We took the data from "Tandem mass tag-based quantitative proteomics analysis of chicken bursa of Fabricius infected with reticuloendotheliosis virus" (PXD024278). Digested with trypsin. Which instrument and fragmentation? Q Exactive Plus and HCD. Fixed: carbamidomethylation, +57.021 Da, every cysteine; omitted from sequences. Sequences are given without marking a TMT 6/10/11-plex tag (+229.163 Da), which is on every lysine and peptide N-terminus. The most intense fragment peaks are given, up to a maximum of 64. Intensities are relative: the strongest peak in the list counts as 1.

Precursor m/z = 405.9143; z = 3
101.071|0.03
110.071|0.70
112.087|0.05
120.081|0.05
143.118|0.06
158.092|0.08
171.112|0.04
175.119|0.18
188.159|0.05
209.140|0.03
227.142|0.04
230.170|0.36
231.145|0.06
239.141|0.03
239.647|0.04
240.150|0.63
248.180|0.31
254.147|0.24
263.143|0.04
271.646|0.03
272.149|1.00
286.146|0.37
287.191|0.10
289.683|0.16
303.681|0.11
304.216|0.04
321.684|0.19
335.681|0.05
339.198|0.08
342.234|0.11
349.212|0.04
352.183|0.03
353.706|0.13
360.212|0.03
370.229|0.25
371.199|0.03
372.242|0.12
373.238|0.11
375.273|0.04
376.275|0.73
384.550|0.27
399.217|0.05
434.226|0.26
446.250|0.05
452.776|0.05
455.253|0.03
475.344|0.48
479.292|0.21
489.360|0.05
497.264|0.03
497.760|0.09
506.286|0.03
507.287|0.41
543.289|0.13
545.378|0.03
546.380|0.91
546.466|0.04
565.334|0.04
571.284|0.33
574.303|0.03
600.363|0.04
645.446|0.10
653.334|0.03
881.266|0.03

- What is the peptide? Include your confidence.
  GM(+15.99)HVAVK [firm]

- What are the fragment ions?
  546.380 is y3+ | 376.275 is y1+ | 110.071 is immonium H | 475.344 is y2+ | 507.287 is b3-CH4SO+ | 286.146 is b3++ | 230.170 is tag ion | 571.284 is b3+ | 434.226 is b2+ | 370.229 is b2-CH4SO+ | 543.289 is a3+ | 287.191 is b1+ | 645.446 is y4+ | 143.118 is internal VA-CO | 335.681 is b4++ | 171.112 is internal VA | 371.199 is b5++

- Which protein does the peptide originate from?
  dual-specificity kinase (CLK4, E1C4D8), residues 201 to 207.

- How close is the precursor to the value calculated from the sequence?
  The calculated m/z equals 405.9143; accordingly, the error equals 0.0 ppm.

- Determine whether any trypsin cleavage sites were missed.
  There are none.